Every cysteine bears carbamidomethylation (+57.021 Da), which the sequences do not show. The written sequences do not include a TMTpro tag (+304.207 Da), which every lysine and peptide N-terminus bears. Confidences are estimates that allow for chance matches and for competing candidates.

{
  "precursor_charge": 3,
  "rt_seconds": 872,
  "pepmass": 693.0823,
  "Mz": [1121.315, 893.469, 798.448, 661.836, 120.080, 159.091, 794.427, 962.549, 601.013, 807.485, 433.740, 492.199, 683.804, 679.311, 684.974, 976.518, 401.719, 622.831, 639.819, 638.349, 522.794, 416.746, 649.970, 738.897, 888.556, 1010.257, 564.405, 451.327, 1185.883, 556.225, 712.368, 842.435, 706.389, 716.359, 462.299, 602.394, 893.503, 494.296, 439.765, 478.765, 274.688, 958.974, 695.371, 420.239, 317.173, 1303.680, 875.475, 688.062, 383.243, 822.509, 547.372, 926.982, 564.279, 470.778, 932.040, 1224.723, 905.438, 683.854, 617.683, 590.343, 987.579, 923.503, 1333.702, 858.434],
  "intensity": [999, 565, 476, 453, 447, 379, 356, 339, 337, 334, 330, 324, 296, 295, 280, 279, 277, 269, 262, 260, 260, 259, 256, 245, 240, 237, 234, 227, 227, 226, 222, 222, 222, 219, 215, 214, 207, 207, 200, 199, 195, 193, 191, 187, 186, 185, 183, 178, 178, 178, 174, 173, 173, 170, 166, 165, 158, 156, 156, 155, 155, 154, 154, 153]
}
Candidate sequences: {"CQLPALGLLQDIK": "high"}
Elemental formula: C81[13C]14H163N19[15N]4O25S
Calculated monoisotopic mass: 2076.2262 Da
Cleavages seen: 6 of 12
Protein match: E3 ubiquitin-protein ligase TRIM11 (TRIM11, Q96F44)
Matched peaks:
mz,ion
451.327,y1
564.405,y2
807.485,y4
602.394,y8++
706.389,b3
987.579,b6
547.372,y2-NH3

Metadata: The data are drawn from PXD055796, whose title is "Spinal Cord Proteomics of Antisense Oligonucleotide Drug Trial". The sample was taken from Homo sapiens. Recorded for this sample: run type: fraction series; material: spinal cord tissue; extract: high-pH reversed-phase peptide fraction; fraction: 25. The peptides come from proteins digested with trypsin. Note that the data were acquired on Orbitrap Astral with HCD fragmentation.